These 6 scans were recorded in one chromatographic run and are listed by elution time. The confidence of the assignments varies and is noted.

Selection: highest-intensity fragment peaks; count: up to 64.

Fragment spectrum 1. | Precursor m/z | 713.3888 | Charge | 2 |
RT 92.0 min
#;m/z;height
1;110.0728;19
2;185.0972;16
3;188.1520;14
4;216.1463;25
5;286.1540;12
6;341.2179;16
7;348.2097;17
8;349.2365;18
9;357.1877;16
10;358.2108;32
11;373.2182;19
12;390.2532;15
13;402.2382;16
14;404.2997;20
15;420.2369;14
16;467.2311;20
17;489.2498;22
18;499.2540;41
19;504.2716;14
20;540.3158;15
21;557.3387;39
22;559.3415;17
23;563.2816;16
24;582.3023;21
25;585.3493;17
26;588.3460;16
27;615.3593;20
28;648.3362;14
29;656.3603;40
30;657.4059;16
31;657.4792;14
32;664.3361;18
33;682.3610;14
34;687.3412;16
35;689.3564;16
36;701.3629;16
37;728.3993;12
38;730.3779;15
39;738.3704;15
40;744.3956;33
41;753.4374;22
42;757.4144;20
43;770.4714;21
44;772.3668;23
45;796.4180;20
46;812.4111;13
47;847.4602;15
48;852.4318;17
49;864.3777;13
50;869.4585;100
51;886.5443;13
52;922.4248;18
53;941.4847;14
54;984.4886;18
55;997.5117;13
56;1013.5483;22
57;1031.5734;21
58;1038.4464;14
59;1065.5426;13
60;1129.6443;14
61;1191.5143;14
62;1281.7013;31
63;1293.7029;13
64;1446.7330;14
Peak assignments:
- 188.1520: a1
- 216.1463: b1
- 557.3387: b4
- 701.3629: y6
- 852.4318: y8-NH3
- 869.4585: y8
- 984.4886: y9
Interpretation: [+144.1021]-AILDPAGQPPFR
Probability: 50%
Lower-ranked matches: none of these (50%)

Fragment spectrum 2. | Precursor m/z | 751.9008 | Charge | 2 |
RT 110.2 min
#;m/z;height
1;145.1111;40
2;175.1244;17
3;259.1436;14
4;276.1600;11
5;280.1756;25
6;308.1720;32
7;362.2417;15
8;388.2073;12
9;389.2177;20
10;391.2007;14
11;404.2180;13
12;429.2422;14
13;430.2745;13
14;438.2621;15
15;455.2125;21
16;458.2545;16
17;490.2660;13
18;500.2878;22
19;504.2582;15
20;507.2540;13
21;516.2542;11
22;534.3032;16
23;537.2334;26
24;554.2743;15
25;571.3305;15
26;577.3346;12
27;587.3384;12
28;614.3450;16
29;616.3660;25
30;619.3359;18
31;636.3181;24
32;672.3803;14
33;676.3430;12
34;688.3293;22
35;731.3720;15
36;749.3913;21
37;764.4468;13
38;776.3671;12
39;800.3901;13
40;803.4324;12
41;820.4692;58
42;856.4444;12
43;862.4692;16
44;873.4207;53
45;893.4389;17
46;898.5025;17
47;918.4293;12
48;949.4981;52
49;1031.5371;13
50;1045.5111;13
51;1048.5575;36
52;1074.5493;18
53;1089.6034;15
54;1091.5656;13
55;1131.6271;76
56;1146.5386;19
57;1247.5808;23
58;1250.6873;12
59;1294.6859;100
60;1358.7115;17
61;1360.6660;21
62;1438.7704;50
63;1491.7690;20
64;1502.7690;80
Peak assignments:
- 259.1436: y2-NH3
- 280.1756: a1
- 308.1720: b1
- 455.2125: b2
- 554.2743: b3
- 616.3660: y6
- 676.3430: b5-CH4SO
- 803.4324: y8-NH3
- 820.4692: y8
- 949.4981: y9
- 1031.5371: y10-NH3
- 1502.7690: precursor
Interpretation: [+144.1021]-YM[+15.9949]VEGFAGVLTR
Probability: 90%
Mass error: +9.9 ppm | Protein match: Adenosylhomocysteinase (ahcY, A0A2W1K676) | Residues: 433-444

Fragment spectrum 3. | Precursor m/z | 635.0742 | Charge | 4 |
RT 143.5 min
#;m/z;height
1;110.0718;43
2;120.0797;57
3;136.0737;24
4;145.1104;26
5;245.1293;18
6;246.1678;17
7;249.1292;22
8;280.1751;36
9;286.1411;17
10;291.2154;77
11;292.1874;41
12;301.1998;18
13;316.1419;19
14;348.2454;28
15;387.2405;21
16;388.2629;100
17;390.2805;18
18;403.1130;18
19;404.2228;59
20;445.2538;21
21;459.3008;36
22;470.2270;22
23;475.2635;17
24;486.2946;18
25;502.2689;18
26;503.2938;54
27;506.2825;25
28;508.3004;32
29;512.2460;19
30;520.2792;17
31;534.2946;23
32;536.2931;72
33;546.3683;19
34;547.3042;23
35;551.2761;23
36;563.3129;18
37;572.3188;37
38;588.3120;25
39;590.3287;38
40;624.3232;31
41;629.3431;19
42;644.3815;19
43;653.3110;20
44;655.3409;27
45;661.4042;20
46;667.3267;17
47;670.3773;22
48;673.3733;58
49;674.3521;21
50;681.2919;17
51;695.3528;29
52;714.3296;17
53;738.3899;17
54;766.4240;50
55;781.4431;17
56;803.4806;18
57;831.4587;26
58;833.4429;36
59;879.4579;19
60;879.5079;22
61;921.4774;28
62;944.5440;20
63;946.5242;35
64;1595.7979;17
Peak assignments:
- 120.0797: imm(F)
- 145.1104: whole tag
- 291.2154: y1
- 390.2805: y2
- 508.3004: a3
- 536.2931: b3
- 644.3815: y4-NH3
- 661.4042: y4
Interpretation: [+144.1021]-FPFPVNVDDGDMLIGDDRVK[+144.1021]
Probability: 60%
Lower-ranked matches: none of these (40%)

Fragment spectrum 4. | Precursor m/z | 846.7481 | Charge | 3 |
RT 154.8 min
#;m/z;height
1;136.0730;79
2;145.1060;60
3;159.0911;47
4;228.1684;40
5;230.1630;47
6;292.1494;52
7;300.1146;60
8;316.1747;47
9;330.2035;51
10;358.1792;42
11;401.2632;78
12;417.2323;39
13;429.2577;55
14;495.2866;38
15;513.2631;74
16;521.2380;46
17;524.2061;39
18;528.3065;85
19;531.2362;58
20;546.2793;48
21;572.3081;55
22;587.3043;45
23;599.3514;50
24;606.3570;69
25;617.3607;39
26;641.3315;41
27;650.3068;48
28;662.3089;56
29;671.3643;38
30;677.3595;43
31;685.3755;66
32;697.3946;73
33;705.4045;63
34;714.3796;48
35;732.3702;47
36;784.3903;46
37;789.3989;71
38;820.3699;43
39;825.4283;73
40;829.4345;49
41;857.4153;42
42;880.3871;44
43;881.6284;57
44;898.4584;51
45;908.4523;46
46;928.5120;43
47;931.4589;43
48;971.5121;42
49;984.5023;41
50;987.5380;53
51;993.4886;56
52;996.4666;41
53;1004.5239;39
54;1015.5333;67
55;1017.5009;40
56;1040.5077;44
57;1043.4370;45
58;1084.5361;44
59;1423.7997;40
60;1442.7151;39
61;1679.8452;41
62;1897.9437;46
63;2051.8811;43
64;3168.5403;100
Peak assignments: no assignments
Interpretation: no confident match

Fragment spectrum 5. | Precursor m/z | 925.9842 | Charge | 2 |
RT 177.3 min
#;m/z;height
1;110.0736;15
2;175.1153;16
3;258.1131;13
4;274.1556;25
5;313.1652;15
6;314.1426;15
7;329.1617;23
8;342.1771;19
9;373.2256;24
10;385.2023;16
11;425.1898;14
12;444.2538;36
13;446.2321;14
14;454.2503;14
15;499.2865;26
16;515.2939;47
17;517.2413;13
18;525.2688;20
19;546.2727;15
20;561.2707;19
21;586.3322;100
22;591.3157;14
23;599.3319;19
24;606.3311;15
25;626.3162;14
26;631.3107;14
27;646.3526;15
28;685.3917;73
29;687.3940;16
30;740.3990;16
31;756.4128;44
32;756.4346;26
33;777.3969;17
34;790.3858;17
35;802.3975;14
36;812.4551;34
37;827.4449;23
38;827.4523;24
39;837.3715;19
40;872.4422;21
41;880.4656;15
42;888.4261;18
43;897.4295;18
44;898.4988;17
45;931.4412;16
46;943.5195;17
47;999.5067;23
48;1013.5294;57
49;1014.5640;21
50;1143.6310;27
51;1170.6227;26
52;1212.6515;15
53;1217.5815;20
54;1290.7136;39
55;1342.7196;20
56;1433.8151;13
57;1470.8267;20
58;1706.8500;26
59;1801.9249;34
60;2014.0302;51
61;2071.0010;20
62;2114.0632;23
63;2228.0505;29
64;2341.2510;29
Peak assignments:
- 446.2321: b3
- 499.2865: y10-NH3++
- 561.2707: b4
- 837.3715: b6
- 1143.6310: y11
- 1290.7136: y12
Interpretation: [+144.1021]-SVDDFEAALEALVATR
Probability: 60%
Lower-ranked matches: none of these (40%)

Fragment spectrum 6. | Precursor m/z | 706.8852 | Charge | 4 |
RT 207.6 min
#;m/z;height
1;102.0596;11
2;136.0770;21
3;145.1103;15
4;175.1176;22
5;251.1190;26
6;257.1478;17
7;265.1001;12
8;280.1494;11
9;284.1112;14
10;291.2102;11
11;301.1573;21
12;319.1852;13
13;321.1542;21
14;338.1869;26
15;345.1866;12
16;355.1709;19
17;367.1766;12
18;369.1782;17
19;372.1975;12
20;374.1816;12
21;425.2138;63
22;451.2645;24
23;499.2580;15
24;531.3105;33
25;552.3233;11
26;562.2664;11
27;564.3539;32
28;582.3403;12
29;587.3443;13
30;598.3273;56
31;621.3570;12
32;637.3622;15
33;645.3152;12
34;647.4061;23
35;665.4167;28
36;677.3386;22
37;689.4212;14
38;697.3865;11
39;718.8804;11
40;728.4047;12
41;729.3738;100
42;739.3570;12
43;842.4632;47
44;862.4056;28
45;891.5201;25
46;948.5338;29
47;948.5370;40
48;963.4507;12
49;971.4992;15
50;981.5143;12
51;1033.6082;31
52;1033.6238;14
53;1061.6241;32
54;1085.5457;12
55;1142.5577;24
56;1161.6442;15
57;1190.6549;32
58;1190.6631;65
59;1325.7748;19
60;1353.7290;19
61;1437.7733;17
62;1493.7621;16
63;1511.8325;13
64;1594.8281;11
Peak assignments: no assignments
Interpretation: unassigned

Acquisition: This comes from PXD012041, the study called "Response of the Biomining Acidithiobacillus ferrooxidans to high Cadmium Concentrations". Sample origin: Acidithiobacillus ferrooxidans ATCC 53993. The study asks how the biomining acidophile Acidithiobacillus ferrooxidans ATCC 53993 copes with high cadmium concentrations. Cells grown without cadmium, cells adapted to 100 mM CdSO4 and cells given a 60 min shock in 75 mM CdSO4 were compared by iTRAQ 4-plex quantitative proteomics. The three labelled samples were pooled into one mix, which was injected three times as technical replicates. Recorded for this sample: strain: ATCC 53993; material: cells; itraq mix: control (114), adapted to 100 mM CdSO4 (115), 60 min shock in 75 mM CdSO4 (116). Enzyme: trypsin. Spectra from TripleTOF 5600.